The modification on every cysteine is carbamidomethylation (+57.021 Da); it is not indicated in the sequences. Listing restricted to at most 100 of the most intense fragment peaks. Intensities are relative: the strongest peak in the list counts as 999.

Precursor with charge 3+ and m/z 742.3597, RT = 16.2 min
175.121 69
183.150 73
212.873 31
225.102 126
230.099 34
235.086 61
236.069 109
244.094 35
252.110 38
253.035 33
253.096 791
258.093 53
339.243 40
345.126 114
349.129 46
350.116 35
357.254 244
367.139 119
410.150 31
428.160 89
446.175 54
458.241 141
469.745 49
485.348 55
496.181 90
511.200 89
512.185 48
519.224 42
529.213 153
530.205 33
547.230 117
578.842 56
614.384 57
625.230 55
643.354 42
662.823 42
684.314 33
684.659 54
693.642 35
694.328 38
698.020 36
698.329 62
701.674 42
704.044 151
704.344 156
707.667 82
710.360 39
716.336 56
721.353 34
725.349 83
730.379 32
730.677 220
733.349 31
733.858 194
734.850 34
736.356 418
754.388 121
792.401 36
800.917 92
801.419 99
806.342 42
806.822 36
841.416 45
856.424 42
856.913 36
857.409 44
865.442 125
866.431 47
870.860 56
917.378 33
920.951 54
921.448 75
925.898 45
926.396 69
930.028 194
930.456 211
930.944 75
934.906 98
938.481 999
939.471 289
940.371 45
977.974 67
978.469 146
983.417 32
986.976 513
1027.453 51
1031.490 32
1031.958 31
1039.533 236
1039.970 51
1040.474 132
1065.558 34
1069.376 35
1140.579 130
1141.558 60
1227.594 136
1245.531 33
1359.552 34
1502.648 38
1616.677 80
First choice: DHNEEEGEETGLRDEKPIK
Reliability: 0.99
Elemental formula: C91H145N27O38
Explained intensity: 40%
Bond coverage: 11 of 18
Protein: Leucine-rich repeat flightless-interacting protein 1 (LRRFIP1, Q32MZ4)
Position in protein: 497-515
Neutral mass: 2224.057 Da
Order not fixed by the main ion series: D1-H2, E6-E8, T10-D14
Annotation:
* 357.25 = y3+
* 485.35 = y4+
* 614.38 = y5+
* 578.84 = y10++
* 643.35 = y11++
* 800.92 = y14++
* 865.44 = y15++
* 986.98 = y17++
* 253.10 = b2+
* 367.14 = b3+
* 496.18 = b4+
* 625.23 = b5+
* 1069.38 = b9+
* 806.34 = b14++
* 870.86 = b15++
* 934.91 = b16++
* 983.42 = b17++
* 1039.97 = b18++
* 339.24 = y3-H2O+
* 792.40 = y14-NH3++
* 856.42 = y15-H2O++
* 856.91 = y15-NH3++
* 920.95 = y16-H2O++
* 921.45 = y16-NH3++
* 977.97 = y17-H2O++
* 978.47 = y17-NH3++
* 235.09 = b2-H2O+
* 349.13 = b3-H2O+
* 350.12 = b3-NH3+
* 925.90 = b16-H2O++
* 926.40 = b16-NH3++
* 225.10 = a2+
* 736.36 = parent-H2O+++
* 801.42 = y14++ 13C
* 857.41 = y15-NH3++ 13C

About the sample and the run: Biological source: Homo sapiens. Sample conditions: strain: HK-2; material: cells. Proteolytic enzyme: trypsin. Precursors were fragmented using HCD; instrument: Q Exactive.